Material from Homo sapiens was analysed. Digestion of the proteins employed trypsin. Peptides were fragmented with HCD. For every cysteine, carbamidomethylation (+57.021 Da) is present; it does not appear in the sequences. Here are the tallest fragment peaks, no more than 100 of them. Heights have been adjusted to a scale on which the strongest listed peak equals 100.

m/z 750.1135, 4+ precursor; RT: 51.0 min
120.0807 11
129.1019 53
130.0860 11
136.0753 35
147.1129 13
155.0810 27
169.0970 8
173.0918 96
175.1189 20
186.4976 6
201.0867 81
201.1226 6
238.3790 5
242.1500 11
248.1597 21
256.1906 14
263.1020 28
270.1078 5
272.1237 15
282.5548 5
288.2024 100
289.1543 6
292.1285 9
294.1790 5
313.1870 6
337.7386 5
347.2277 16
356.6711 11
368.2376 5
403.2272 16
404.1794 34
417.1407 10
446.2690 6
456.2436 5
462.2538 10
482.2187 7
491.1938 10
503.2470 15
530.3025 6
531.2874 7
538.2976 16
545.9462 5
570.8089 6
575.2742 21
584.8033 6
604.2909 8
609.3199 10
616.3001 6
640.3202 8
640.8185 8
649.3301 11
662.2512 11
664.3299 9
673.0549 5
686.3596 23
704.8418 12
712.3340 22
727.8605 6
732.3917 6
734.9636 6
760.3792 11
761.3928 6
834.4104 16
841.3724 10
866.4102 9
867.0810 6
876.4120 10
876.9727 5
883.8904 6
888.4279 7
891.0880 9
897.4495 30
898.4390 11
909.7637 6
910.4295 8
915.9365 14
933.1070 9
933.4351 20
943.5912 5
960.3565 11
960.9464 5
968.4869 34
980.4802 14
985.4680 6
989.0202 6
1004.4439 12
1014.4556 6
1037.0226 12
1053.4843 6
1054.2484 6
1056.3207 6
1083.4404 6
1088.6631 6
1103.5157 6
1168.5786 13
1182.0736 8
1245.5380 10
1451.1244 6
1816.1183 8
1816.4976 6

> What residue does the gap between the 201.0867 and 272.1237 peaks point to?
A difference of 71.0370 is observed; it matches alanine (A), residue mass 71.0371.

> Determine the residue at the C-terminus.
R, arginine.

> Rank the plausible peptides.
AEAESM[Oxidation]YQIKYEELQSLAGKHGDDLR (99%)

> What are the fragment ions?
288.2024 y_2
173.0918 a_2
201.0867 b_2
136.0753 immonium Y
968.4869 y_9
897.4495 y_8
712.3340 y_6
575.2742 y_5
933.4351 y_24^3 iso1
175.1189 y_1
834.4104 y_15^2
403.2272 y_3
272.1237 b_3
915.9365 y_16^2
356.6711 y_6^2
242.1500 int QI
933.1070 y_24^3
292.1285 int YQ
866.4102 y_22^3
640.8185 y_12-NH3^2 iso1
640.3202 y_12-NH3^2
201.1226 int SL
761.3928 y_14-NH3^2
584.8033 y_11^2

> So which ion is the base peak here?
The peak at m/z 288.2024 is the ion y_2, which here means the last 2 residues (LR), charge 1+.